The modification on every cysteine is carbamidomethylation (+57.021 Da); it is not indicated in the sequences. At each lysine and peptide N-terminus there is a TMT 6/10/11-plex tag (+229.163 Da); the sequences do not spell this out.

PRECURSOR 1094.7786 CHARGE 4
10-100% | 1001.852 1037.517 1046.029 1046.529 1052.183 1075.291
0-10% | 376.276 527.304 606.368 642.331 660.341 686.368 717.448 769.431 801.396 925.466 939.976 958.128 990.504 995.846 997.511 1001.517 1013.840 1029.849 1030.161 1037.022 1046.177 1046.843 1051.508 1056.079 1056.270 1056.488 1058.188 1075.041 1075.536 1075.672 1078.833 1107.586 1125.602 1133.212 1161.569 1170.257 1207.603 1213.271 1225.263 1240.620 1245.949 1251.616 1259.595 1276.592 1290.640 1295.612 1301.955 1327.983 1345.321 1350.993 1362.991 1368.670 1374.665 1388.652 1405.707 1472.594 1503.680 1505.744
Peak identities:
- 376.276: y1
- 527.304: b3-H3PO4
- 606.368: y3
- 642.331: b4-H3PO4
- 769.431: y4
- 1001.517: y21(3+)
- 1001.852: y21(3+)+i
- 1107.586: y7-H2O
- 1125.602: y7
- 1161.569: b8-H3PO4
- 1240.620: y8
- 1276.592: b9-H3PO4
- 1505.744: y10
Sequence: S(ph)IDDEYINDNRVNNGNIKEEHQDENIYTEK (prob. 90%)
Molecular formula: C174[13C]12H291N47[15N]3O69P | Matched intensity: 20% | Bond coverage: 7 of 29 | Neutral mass: 4375.085 Da

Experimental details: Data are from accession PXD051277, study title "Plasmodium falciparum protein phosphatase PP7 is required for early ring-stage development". Sample species: Plasmodium falciparum 3D7. Experimental condition: strain: 3D7 DiCre PP7-HA:loxP; material: schizonts (saponin-lysed parasite pellet); medium: RPMI 1640 with Albumax II in human erythrocytes; extract: SMOAC phosphopeptide enrichment, basic reversed-phase fractionation; tmt channels: vehicle (DMSO) vs rapamycin-induced PP7 disruption, 5 each; fraction: fraction 4. Digestion: trypsin. Instrument used: Orbitrap Eclipse. Fragmentation used: CID.